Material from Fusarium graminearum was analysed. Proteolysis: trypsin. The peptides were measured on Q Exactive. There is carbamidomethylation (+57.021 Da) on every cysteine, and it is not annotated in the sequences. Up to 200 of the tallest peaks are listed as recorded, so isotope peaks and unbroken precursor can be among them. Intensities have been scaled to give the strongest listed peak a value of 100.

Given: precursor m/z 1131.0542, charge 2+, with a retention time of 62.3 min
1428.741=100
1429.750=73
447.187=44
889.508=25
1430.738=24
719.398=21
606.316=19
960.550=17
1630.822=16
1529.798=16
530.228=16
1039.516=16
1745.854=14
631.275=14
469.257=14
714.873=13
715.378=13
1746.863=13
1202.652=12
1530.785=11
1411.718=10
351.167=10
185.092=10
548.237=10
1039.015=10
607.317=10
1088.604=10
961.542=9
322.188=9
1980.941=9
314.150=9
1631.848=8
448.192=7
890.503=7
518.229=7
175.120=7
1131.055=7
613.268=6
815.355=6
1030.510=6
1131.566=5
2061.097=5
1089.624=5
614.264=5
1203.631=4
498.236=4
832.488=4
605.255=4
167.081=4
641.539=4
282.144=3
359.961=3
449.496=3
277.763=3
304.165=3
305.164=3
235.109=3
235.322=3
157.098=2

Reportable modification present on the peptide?
Yes, the peptide is modified: acetylation on the N-terminus.

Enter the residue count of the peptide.
A total of 20 residues.

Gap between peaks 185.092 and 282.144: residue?
The gap equals 97.052 and corresponds to proline (P), which has a residue mass of 97.053.

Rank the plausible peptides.
(ac)-AAPSFDTTPENQAGILHFFR
Confidence: almost certain, 99%
Competing matches: none

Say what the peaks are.
157.10 = a2 | 167.08 = b2-H2O | 175.12 = y1 | 185.09 = b2 | 235.11 = internal SF | 282.14 = b3 | 305.16 = y2-NH3 | 322.19 = y2 | 351.17 = b4-H2O | 447.19 = internal PSFD | 448.19 = internal PSFD+i | 469.26 = y3 | 498.24 = b5-H2O | 548.24 = internal PSFDT | 606.32 = y4 | 607.32 = y4+i | 613.27 = b6-H2O | 631.28 = b6 | 714.87 = y12^2 | 715.38 = y12^2+i | 719.40 = y5 | 815.36 = b8-H2O | 832.49 = y6 | 889.51 = y7 | 890.50 = y7+i | 960.55 = y8 | 1030.51 = y18-NH3^2 | 1039.02 = y18^2 | 1039.52 = y18^2+i | 1088.60 = y9 | 1131.06 = prec^2 | 1131.57 = prec^2+i | 1202.65 = y10 | 1411.72 = y12-NH3 | 1428.74 = y12 | 1429.75 = y12+i | 1529.80 = y13 | 1630.82 = y14 | 1745.85 = y15 | 1746.86 = y15+i

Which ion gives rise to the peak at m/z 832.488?
m/z 832.488 is due to y6, that is, the last 6 residues (ILHFFR), charge 1+.

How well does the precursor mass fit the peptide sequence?
The calculated m/z is 1131.0529, so the error is +1.1 ppm.